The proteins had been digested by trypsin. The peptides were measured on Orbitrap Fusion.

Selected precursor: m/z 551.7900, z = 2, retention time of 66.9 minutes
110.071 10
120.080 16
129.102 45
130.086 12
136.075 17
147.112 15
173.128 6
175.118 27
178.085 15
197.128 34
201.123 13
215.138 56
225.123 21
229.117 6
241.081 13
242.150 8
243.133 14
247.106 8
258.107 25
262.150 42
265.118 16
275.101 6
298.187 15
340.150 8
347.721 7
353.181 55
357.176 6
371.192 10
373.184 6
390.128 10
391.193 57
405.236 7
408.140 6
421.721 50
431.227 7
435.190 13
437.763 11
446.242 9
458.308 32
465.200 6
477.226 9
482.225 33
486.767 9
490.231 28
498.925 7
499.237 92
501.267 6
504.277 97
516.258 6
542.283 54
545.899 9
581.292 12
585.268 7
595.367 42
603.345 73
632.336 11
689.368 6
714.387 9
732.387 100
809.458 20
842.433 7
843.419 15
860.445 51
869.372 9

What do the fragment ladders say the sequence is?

Precursor (2+) at m/z 551.7900: neutral mass 1101.565 Da.

y series (read from the C-terminus; start 19.018, water plus a proton):
y1 175.118: +156.100 = R
y2 262.150: +87.032 = S
y3 391.193: +129.043 = E
y4 504.277: +113.084 = L/I
y5 603.345: +99.068 = V
y6 732.387: +129.042 = E
y7 860.445: +128.058 = Q
From the last y ion to the whole peptide (MH+): 242.13 = perhaps E + L/I, or K + N (order unknown)

Take a proton (1.007) as the start and read the b series from the N-terminus:
b2 243.133: +242.126 = perhaps E + L/I, or K + N (order unknown)
b3 371.192: +128.059 = Q

Putting the steps together: [242.126 Da]QEVLESR. This is not a full sequence. Each L may be isoleucine.

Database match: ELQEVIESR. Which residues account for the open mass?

Gap 242.126 -> EL (242.127)
Total: 1101.567 Da calculated, 1101.565 Da from the precursor.

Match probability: 99%
Explained peaks:
ion	m/z
y1	175.118
y2	262.150
y3	391.193
y4	504.277
y5	603.345
y6	732.387
y7	860.445
b2	243.133
b3	371.192
y3-18	373.184
y7-18	842.433
y7-17	843.419
y7-18^2	421.721
b2-18	225.123
b3-18	353.181
b4-18	482.225
b5-18	581.292
a2	215.138
int EV-28	201.123
int EV	229.117
int LQ	242.150
int QE	258.107
int QEV	357.176